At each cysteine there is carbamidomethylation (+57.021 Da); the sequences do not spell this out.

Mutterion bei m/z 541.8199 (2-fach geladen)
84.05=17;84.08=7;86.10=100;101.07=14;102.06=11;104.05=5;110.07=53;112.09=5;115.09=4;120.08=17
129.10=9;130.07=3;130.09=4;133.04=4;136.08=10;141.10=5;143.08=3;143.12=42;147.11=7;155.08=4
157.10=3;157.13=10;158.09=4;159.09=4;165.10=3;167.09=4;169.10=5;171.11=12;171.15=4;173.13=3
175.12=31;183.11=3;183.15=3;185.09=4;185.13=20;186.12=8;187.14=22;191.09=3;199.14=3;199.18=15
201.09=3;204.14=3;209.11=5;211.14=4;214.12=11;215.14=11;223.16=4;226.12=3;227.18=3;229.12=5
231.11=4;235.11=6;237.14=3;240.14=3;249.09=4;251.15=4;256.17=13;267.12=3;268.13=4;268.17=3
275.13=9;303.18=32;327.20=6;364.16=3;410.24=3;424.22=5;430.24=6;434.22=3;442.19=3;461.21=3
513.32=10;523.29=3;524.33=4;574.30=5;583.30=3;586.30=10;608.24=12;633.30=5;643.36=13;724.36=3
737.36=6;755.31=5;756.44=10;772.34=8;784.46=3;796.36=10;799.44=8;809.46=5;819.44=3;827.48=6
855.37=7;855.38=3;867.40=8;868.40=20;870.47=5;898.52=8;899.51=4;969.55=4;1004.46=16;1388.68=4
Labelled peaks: {"175.12": "y1 +R", "303.18": "y3 +AG", "643.36": "y7", "756.44": "y8 +L", "827.48": "y9 +A", "898.52": "y10 +A", "969.55": "y11 +A", "185.13": "b2 +IA", "256.17": "b3 +A", "327.20": "b4 +A", "158.09": "y1-NH3", "809.46": "y9-H2O", "157.13": "a2", "214.12": "AAA internal", "240.14": "PAA internal", "86.10": "L/I immonium", "112.09": "R-NH3 immonium"}
Proposed sequence: IAAALTPAAAGR
Match confidence: very strong, 99%
Error: +0.8 ppm | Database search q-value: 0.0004 | Source protein: GDP-mannose-dependent alpha-(1-6)-phosphatidylinositol monomannoside mannosyltransferase (pimB, A0ABY3Z943)

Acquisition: Biological source: Streptomyces rimosus subsp. rimosus. Protein cleavage by trypsin. MS used: Q Exactive HF. Fragment peaks have been charge-reduced to 1+ wherever their charge could be determined.